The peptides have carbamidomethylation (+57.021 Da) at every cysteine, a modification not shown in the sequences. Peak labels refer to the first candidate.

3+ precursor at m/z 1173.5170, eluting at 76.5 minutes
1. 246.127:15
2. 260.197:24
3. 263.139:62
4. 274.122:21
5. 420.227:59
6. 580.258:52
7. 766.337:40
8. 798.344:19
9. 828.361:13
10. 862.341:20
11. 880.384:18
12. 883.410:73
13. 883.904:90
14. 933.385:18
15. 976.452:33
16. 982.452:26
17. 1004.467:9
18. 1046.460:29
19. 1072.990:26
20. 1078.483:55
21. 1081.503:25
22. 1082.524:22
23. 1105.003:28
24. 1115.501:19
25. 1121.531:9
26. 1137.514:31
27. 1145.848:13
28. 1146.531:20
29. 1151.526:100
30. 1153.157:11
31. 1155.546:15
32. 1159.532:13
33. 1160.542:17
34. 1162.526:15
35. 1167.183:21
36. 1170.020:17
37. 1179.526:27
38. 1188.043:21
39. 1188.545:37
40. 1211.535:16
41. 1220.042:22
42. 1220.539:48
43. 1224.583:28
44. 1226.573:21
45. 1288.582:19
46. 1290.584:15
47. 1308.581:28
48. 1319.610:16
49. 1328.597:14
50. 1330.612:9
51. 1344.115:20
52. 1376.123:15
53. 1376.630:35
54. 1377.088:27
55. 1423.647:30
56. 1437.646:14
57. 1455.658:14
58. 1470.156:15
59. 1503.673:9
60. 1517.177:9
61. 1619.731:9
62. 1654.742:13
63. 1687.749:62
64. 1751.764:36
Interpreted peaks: y2 +LK at 260.197 | y3 +C at 420.227 | y4 +C at 580.258 | y5 +W at 766.337 | y6 +N at 880.384 | y8 +PT at 1078.483 | y9 +T at 1179.526 | y10 +E at 1308.581 | y14 2+ at 883.410 | b11 at 1290.584 | b24 2+ at 1377.088 | b25 2+ +W at 1470.156 | b11-CH4SO at 1226.573 | y14 2+ isotope at 883.904
Possible sequences:
* ANM[Oxidation]TDRDAIIE[Carboxy]AYNDVRSDETPTNWCCLK [35%]
* anything else [65%]
Neutral mass: 3517.529 Da

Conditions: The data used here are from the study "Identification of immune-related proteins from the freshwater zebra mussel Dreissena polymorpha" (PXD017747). Sample species: Dreissena polymorpha. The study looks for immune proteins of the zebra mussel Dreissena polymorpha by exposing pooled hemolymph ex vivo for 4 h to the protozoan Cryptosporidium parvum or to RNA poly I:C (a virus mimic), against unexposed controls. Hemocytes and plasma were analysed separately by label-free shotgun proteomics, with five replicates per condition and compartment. Digest: trypsin. The data come from Q Exactive HF.